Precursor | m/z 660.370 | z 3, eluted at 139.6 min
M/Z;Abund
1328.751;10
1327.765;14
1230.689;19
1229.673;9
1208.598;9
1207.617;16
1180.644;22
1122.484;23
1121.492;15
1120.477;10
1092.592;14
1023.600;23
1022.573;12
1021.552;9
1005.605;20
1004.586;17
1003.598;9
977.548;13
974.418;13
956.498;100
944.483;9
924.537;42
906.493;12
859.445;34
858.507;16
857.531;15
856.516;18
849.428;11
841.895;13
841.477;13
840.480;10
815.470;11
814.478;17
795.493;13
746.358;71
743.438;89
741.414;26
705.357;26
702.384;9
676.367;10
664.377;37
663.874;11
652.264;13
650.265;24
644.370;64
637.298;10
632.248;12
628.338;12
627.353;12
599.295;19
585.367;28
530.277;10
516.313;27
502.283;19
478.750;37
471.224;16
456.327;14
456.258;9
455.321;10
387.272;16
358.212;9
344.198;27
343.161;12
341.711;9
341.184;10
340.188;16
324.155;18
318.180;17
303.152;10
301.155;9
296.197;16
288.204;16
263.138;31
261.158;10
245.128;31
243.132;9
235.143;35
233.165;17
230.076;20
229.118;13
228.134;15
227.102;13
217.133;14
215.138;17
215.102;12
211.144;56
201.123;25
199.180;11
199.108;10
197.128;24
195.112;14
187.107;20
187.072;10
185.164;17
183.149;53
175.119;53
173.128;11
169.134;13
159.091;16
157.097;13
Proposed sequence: KLETLPLEVPLFYNFR 99%
Mods: none
Molecular formula: C96H147N21O24
Monoisotopic mass: 1978.0928 Da
Bonds covered: 9 of 15
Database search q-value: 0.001
Observed mass: 1978.088 Da
Order not fixed by the main ion series: K1-L5, Y13-F15
Identified fragments: 175.12: y1; 599.30: y4; 746.36: y5; 859.45: y6; 956.50: y7; 478.75: y7^2; 585.37: b5; 341.71: b6^2; 795.49: b7; 924.54: b8; 1023.60: b9; 1005.61: b9-18; 340.19: int. PLE; 358.21: int. PLF
Probably co-isolated: VGGGMTM(+15.99)PPEFIVQEVLR (3+), giving 157.10: b2; 288.20: y2; 387.27: y3; 516.31: y4; 644.37: y5; 650.27: b7; 743.44: y6; 1003.60: y8; 1120.48: b11

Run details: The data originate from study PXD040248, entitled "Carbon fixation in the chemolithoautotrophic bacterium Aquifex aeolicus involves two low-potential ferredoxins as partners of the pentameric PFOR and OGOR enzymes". Species: Aquifex aeolicus. The sample: strain: VF5; material: cells; medium: SME mineral medium with thiosulfate under H2/CO2; time: late exponential phase; extract: total protein extract (5% SDS), S-Trap digestion. Protease used: trypsin. Mass spectrometer Q Exactive, fragmentation HCD.